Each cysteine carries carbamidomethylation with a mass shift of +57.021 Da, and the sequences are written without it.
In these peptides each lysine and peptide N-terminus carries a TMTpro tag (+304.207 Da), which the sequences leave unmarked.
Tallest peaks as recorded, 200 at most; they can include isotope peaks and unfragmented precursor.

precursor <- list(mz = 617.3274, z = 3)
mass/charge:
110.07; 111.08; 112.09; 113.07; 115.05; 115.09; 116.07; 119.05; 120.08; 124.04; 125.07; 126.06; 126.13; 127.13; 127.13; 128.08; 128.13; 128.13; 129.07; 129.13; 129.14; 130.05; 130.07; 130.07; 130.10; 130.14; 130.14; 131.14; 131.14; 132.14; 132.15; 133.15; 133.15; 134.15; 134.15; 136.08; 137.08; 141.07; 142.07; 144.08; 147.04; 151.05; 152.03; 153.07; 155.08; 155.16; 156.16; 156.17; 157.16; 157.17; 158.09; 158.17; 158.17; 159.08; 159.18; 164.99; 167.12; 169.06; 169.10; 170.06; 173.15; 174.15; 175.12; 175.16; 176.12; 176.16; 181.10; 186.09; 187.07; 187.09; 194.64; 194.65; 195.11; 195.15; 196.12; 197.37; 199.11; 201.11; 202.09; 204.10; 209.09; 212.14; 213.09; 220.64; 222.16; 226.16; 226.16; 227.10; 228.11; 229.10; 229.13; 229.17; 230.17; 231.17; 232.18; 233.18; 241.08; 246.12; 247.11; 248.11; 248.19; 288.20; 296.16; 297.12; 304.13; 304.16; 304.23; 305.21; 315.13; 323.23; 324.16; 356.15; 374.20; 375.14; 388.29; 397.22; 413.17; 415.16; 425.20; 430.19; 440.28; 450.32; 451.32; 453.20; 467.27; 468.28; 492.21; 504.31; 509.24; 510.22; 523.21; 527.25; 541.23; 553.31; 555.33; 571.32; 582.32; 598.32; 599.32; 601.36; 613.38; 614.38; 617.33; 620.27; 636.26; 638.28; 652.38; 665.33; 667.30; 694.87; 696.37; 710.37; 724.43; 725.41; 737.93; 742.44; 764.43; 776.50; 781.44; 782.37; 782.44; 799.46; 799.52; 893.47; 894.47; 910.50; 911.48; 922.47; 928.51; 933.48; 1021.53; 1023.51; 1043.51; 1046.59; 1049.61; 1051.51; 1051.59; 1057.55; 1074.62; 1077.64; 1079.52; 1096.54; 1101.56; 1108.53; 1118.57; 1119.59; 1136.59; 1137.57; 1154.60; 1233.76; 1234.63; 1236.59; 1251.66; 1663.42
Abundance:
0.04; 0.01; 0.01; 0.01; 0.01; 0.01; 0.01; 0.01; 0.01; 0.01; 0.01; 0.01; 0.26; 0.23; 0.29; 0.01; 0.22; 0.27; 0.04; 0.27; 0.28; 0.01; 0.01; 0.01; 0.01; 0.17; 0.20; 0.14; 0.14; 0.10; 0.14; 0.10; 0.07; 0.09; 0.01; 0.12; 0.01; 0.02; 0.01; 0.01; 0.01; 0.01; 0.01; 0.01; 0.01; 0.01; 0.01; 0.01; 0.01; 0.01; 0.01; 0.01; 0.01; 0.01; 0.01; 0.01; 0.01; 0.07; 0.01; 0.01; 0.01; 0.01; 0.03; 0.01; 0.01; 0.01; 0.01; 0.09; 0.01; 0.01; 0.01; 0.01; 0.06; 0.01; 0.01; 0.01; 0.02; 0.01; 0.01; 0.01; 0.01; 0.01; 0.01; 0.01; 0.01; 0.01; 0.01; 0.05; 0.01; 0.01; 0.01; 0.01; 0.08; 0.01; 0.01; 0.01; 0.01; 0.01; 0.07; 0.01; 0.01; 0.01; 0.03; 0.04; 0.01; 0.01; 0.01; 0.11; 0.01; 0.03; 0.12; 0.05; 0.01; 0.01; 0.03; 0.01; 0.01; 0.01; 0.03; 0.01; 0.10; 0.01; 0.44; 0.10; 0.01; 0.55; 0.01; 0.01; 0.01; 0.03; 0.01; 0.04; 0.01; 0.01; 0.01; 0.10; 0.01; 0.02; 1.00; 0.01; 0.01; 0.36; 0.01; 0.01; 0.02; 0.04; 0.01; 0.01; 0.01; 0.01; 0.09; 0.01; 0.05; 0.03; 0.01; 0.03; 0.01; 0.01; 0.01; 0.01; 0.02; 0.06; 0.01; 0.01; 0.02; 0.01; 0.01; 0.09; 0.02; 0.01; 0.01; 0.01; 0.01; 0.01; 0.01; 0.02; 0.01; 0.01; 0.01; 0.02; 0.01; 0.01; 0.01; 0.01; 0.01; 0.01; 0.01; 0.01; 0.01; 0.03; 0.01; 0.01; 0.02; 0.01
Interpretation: YMPPEEGQYK, probability 0.99
Mods: only the fixed ones
Formula: C72[13C]14H130N14[15N]4O24S
Theoretical neutral mass: 1848.9577 Da
Error: +1.4 ppm
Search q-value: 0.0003
Source protein: Filamin-C (FLNC, A0A9F5IMK9)
Protein positions: 1031-1040
Measured neutral mass: 1848.960 Da
Order not shown by the fragments: none
Assigned peaks: 126.13 reporter, 127.13 reporter, 127.13 reporter, 128.13 reporter, 128.13 reporter, 129.13 reporter, 129.14 reporter, 130.14 reporter, 130.14 reporter, 131.14 reporter, 131.14 reporter, 132.14 reporter, 132.15 reporter, 133.15 reporter, 133.15 reporter, 134.15 reporter, 134.15 reporter, 136.08 Y immonium, 137.08 Y immonium isotope, 158.09 int GQ-CO, 159.08 int EG-CO, 167.12 int PP-CO, 169.06 int EG-H2O, 170.06 int EG-H2O isotope, 186.09 int GQ, 187.07 int EG, 187.09 int GQ isotope, 195.11 int PP, 196.12 int PP isotope, 199.11 int PE-CO, 201.11 int MP-CO, 209.09 int PE-H2O, 226.16 y1++, 227.10 int PE, 228.11 int PE isotope, 229.10 int MP, 297.12 int EGQ-H2O, 305.21 intact tag, 315.13 int EGQ, 324.16 int PPE, 356.15 int PEE, 413.17 int PEEG, 440.28 a1+, 451.32 y1+, 453.20 int PPEE, 468.28 b1+, 510.22 int PPEEG, 541.23 int PEEGQ, 571.32 a2+, 599.32 b2+, 614.38 y2+, 617.33 precursor+++, 638.28 int PPEEGQ, 696.37 b3+, 724.43 y3-H2O+, 725.41 y3-NH3+, 742.44 y3+, 782.44 y4-NH3+, 799.46 y4+, 894.47 a5+, 910.50 y5-H2O+, 911.48 y5-NH3+, 922.47 b5+, 928.51 y5+, 1023.51 a6+, 1051.51 b6+, 1057.55 y6+, 1108.53 b7+, 1136.59 y7-H2O+, 1137.57 y7-NH3+, 1154.60 y7+, 1234.63 y8-NH3+, 1236.59 b8+, 1251.66 y8+

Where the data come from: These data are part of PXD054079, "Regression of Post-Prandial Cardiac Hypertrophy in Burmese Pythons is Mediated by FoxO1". The sample under study is from Python bivittatus. Enzyme used for proteolysis: trypsin. Instrument = Q Exactive HF-X. Note that fragments of known charge are reported as if singly charged.